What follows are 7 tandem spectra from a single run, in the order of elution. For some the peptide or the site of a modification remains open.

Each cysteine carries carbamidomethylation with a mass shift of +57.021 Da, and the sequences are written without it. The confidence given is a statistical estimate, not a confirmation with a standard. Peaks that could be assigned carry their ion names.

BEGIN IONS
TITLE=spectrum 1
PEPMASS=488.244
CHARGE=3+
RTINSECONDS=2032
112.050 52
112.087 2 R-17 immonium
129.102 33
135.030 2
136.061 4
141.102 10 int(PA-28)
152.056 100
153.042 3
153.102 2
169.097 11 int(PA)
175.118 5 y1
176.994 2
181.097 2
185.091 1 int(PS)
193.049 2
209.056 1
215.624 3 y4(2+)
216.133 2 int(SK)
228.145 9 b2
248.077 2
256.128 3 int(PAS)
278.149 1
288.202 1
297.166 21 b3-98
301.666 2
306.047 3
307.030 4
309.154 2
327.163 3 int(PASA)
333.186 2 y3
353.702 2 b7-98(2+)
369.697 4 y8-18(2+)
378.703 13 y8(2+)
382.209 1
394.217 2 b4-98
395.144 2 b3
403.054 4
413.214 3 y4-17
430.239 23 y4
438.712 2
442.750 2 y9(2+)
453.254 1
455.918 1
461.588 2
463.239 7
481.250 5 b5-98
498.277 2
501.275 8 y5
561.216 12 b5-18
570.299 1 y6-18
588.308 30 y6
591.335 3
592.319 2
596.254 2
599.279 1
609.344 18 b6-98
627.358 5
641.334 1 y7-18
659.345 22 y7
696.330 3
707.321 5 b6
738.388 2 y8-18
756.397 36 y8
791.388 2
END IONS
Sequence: RAS[+79.9663]PSKPASAPASR (99%)

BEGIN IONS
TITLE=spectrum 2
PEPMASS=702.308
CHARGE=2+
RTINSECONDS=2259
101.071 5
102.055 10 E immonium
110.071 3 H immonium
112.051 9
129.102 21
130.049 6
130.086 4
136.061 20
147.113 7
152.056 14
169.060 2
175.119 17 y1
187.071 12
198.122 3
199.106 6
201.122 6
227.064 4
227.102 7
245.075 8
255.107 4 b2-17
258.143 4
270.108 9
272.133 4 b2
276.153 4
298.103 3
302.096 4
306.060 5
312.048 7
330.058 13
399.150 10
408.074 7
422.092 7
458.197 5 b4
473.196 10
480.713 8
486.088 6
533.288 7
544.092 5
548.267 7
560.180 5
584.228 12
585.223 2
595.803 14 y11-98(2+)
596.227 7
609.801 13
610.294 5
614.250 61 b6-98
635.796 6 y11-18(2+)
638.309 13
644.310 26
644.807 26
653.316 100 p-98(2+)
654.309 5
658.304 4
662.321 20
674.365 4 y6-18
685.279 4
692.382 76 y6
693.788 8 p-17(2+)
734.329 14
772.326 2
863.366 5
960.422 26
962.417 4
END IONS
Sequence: DRGESS[+79.9663]PPHSVR (85%)
Probably mixed in: EDEGEPGDEGQPEGEGSQEK/3 at m/z 701.61, with y1 147.113, b2 245.075, y5 548.267, b5 560.180, y7 734.329, y9 960.422

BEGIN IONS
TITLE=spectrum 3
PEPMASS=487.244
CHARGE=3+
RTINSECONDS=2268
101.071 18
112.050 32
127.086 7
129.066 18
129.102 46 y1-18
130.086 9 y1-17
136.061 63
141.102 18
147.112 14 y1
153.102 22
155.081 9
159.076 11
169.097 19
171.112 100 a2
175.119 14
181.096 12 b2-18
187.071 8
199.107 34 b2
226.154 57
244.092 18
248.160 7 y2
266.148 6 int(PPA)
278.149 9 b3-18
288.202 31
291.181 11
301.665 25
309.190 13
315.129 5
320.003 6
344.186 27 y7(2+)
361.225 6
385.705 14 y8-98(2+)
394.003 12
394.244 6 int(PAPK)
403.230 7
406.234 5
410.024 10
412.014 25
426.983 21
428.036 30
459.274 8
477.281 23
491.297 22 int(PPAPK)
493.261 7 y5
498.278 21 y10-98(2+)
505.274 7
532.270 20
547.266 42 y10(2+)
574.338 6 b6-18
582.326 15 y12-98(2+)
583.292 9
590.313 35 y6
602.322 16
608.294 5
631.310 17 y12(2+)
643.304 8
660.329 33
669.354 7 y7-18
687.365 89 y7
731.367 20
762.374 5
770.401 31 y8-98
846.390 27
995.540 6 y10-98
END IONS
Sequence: TPPAPKT[+79.9663]PPSSATK (99%)
Probably mixed in: GADAQEDLR/2 at m/z 487.73, with b2 129.066, y1 175.119, b3 244.092, y2 288.202, b4 315.129, y3 403.230, y4 532.270, y5 660.329, y6 731.367, y7 846.390

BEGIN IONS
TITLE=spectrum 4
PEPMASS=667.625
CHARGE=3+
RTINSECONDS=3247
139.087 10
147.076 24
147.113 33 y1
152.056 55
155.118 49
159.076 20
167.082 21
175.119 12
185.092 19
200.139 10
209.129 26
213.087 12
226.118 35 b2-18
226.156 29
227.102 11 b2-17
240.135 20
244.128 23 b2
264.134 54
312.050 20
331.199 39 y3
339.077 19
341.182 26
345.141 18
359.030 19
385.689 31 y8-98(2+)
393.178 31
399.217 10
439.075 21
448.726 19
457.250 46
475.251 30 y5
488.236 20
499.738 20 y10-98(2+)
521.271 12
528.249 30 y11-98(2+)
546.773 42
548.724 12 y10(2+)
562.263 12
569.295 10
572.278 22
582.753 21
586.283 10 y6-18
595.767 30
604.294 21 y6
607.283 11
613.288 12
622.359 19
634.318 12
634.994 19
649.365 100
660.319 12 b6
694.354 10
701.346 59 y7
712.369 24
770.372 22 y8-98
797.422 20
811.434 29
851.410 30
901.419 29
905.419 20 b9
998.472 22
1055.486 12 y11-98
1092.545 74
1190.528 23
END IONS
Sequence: DKTESVTSGPMS[+79.9663]PEGSPSK (99%)

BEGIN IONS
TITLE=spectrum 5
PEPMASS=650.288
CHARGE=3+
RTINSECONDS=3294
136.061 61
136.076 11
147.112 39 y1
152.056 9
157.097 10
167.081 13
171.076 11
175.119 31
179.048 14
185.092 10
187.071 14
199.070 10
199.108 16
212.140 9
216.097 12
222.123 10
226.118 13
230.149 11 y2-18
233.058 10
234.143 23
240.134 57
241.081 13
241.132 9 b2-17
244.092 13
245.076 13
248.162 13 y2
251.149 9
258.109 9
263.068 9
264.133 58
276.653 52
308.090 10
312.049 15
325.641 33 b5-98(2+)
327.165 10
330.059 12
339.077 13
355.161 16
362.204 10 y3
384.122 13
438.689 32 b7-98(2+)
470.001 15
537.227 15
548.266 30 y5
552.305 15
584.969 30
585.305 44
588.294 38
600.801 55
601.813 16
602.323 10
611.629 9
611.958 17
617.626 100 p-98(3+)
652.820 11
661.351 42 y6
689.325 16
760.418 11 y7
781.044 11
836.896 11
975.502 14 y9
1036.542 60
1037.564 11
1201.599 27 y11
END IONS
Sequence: TRS[+79.9663]RS[+79.9663]PESQVIGENTK (45%); T[+79.9663]RSRS[+79.9663]PESQVIGENTK (45%); T[+79.9663]RS[+79.9663]RSPESQVIGENTK (10%)

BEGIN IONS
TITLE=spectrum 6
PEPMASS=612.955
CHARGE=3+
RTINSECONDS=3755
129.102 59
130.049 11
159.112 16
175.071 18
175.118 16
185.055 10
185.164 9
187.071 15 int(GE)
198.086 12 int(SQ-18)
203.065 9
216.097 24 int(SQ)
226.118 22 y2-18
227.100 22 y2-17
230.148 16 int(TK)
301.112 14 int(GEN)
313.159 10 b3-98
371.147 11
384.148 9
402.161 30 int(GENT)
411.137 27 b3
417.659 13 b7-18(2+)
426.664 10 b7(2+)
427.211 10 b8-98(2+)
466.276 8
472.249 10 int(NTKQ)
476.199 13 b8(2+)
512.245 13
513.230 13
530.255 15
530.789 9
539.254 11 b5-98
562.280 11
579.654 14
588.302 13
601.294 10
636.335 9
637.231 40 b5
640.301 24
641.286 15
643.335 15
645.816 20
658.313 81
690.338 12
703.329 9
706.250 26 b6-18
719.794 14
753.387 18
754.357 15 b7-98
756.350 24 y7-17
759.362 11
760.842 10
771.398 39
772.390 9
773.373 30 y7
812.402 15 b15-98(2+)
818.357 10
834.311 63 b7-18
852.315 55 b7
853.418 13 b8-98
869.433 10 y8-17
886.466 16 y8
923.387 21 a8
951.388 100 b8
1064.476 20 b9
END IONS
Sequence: SRS[+79.9663]PESQVIGENTKQP (80%); S[+79.9663]RSPESQVIGENTKQP (10%)

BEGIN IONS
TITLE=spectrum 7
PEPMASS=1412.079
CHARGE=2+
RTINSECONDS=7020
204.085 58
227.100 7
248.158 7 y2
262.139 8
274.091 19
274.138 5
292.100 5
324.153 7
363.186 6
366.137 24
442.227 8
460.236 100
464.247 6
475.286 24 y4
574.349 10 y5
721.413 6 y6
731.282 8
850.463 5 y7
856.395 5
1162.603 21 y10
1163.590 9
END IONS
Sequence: DVMSDETNNEETES[+79.9663]PSQEFVNITK (70%); DVMS[+79.9663]DETNNEETESPSQEFVNITK (10%); DVMSDETNNEET[+79.9663]ESPSQEFVNITK (5%)

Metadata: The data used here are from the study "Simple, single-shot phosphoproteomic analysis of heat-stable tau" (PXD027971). Organisms in this study: Macaca mulatta and Rattus norvegicus. Sample conditions: material: dorsolateral prefrontal cortex; time: 19.5 years of age; age group: aged, low tau phosphorylation; extract: heat-stable fraction, TiO2 phosphopeptide enrichment. Proteolytic enzyme: trypsin. The instrument used was Q Exactive.